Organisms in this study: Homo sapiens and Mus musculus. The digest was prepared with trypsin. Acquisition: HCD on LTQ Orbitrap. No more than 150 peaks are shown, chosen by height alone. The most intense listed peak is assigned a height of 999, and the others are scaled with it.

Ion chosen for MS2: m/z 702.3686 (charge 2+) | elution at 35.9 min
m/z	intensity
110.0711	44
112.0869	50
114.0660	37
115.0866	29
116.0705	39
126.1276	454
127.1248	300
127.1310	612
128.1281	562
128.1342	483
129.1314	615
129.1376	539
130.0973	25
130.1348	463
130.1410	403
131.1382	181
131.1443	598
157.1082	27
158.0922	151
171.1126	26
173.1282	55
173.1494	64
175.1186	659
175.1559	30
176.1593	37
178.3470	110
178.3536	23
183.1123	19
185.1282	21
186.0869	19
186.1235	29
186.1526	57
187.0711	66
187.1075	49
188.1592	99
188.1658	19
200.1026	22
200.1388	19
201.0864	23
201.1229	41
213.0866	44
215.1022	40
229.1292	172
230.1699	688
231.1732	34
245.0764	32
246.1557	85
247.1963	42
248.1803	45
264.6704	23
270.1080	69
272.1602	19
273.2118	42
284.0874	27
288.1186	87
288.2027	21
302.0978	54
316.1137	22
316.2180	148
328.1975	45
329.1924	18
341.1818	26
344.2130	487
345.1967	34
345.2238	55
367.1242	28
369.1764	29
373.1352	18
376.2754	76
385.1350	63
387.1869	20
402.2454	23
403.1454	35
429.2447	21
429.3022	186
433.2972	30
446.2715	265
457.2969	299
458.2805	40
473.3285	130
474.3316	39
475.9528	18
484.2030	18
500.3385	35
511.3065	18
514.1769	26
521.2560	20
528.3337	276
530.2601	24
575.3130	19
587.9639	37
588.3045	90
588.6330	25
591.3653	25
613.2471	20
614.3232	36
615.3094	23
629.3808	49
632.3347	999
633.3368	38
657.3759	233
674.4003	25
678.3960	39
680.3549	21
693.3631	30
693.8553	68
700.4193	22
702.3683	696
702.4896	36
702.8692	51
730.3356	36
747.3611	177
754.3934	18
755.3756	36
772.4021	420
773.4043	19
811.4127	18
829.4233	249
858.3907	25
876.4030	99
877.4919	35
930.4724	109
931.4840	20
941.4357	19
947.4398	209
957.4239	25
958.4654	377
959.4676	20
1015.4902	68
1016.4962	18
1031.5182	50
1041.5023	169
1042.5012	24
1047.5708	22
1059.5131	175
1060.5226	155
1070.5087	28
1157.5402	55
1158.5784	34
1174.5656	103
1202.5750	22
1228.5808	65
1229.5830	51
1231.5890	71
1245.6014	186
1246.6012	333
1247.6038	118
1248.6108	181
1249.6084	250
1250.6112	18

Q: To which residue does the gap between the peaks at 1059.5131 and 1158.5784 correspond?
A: A residue mass of 99.0684, that of valine (V), matches the observed gap of 99.0653.

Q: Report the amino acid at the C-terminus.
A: Arginine, R.

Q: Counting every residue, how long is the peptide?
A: Residue count: 11.

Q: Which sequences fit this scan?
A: [TMT6plex]-NLAEDGETVAR (99%)

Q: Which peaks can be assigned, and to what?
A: [(632.3347, "y6"), (702.3683, "precursor(2+)"), (230.1699, "tag ion"), (175.1186, "y1"), (129.1314, "tag reporter"), (127.1310, "tag reporter"), (131.1443, "tag reporter"), (128.1281, "tag reporter"), (129.1376, "tag reporter"), (344.2130, "b1"), (128.1342, "tag reporter"), (130.1348, "tag reporter"), (126.1276, "tag reporter"), (772.4021, "b5"), (130.1410, "tag reporter"), (958.4654, "b7"), (127.1248, "tag reporter"), (457.2969, "b2"), (528.3337, "b3"), (446.2715, "y4"), (829.4233, "b6"), (657.3759, "b4"), (947.4398, "y9"), (429.3022, "a2"), (131.1382, "tag reporter"), (747.3611, "y7"), (1059.5131, "b8"), (229.1292, "y2-NH3"), (1041.5023, "b8-H2O"), (1060.5226, "b8+i"), (158.0922, "y1-NH3"), (316.2180, "a1"), (930.4724, "a7"), (876.4030, "y8"), (288.1186, "internal GET"), (246.1557, "y2"), (270.1080, "internal GET-H2O"), (693.8553, "precursor-NH3(2+)"), (187.0711, "internal GE"), (345.2238, "y3"), (173.1282, "internal TV-CO"), (302.0978, "internal EDG"), (702.8692, "precursor(2+)+i"), (1031.5182, "a8"), (112.0869, "imm(R-NH3)"), (629.3808, "a4"), (328.1975, "y3-NH3"), (201.1229, "internal TV"), (633.3368, "y6+i"), (730.3356, "y7-NH3"), (614.3232, "y6-H2O"), (755.3756, "b5-NH3"), (500.3385, "a3"), (403.1454, "internal DGET"), (231.1732, "tag ion+i"), (1158.5784, "b9"), (245.0764, "internal ED"), (693.3631, "precursor-H2O(2+)"), (157.1082, "y1-H2O"), (284.0874, "internal EDG-H2O"), (171.1126, "internal VA"), (858.3907, "y8-H2O"), (1042.5012, "b8-H2O+i"), (615.3094, "y6-NH3"), (201.0864, "internal AE"), (316.1137, "internal AED"), (185.1282, "internal LA"), (429.2447, "y4-NH3"), (931.4840, "a7+i"), (959.4676, "b7+i"), (387.1869, "internal GETV"), (575.3130, "y5"), (183.1123, "internal TV-H2O"), (272.1602, "internal TVA"), (941.4357, "b7-NH3"), (773.4043, "b5+i"), (754.3934, "b5-H2O"), (373.1352, "internal AEDG"), (511.3065, "b3-NH3"), (811.4127, "b6-H2O")]

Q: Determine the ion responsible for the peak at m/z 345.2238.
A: m/z 345.2238 corresponds to y3, i.e. the last 3 residues (VAR), charge 1+.